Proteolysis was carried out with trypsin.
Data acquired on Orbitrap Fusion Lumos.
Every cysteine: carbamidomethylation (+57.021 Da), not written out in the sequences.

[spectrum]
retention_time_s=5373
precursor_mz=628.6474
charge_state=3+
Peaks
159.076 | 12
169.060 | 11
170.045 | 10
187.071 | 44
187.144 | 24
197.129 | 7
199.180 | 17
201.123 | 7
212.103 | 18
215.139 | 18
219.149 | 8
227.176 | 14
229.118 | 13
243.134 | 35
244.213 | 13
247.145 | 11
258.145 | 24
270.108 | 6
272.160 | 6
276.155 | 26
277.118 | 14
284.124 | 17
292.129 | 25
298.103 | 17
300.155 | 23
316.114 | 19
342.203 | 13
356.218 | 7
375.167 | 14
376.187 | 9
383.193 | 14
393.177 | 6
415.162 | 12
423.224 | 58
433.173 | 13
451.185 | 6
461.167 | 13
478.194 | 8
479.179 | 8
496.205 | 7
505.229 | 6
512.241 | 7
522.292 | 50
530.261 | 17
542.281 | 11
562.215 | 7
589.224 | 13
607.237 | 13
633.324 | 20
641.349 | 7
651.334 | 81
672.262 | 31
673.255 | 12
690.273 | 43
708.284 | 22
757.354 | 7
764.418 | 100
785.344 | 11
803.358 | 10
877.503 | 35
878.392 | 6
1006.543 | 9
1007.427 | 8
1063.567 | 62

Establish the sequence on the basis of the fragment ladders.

A neutral mass of 1882.920 Da follows from the precursor at m/z 628.6474 with charge 3+.

y ladder, read from the C-terminal end, beginning with water plus a proton (19.018):
y2 276.155: +257.137 = a mass that would fit E + K, or R + T
y3 423.224: +147.069 = F
y4 522.292: +99.068 = V
y5 651.334: +129.042 = E
y6 764.418: +113.084 = L/I
y7 877.503: +113.085 = L/I
y8 1006.543: +129.040 = E
y9 1063.567: +57.024 = G
Spacing between the final y ion and MH+: 820.36 = a gap of unknown composition

The b ions, taken from the N-terminus, build up from a proton (1.007):
b ion 187.071: +186.064 = a mass that would fit W, or A + D, or E + G
b ion 316.114: +129.043 = E
b ion 479.179: +163.065 = Y
b ion 607.237: +128.058 = Q
b ion 708.284: +101.047 = T
b ion 878.392: +170.108 = a mass that would fit A + V, or G + L/I
b ion 1007.427: +129.035 = E

Between the cleavages of b 708.284 and y 1063.567, by the precursor mass: 113.08 = L/I

Reading, N- to C-terminus: <gap 186.064>EYQTLGELLEVF<gap 257.137> (unresolved stretches are given as masses). Leu and Ile weigh the same, so both are written L.

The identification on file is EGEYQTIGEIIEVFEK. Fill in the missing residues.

Gap 186.064 -> EG (186.064)
Gap 257.137 -> EK (257.138)
The whole peptide comes to 1882.920 Da, against 1882.920 measured.

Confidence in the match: almost certain, 99%
Peak annotations: 764.418 -> y6, 651.334 -> y5, 1063.567 -> y9, 423.224 -> y3, 522.292 -> y4, 187.071 -> b2, 690.273 -> b6-H2O, 877.503 -> y7, 243.134 -> int. EI, 276.155 -> y2, 292.129 -> int. YQ, 187.144 -> int. TI-CO, 258.145 -> y2-H2O, 300.155 -> int. IGE, 708.284 -> b6, 633.324 -> y5-H2O, 316.114 -> b3, 215.139 -> int. TI, 298.103 -> b3-H2O, 199.180 -> int. II-CO, 227.176 -> int. II, 277.118 -> int. FE, 375.167 -> int. YQT-H2O, 589.224 -> b5-H2O, 607.237 -> b5, 342.203 -> int. IEV, 229.118 -> int. EV, 461.167 -> b4-H2O, 159.076 -> a2, 169.060 -> b2-H2O, 247.145 -> int. VF, 803.358 -> b7-H2O, 1006.543 -> y8, 376.187 -> int. EVF, 478.194 -> int. GEYQ, 1007.427 -> b9, 479.179 -> b4, 219.149 -> int. VF-CO, 356.218 -> int. EII, 197.129 -> int. TI-H2O, 201.123 -> int. EV-CO, 272.160 -> int. TIG, 878.392 -> b8, 393.177 -> int. YQT, 505.229 -> int. EVFE, 451.185 -> a4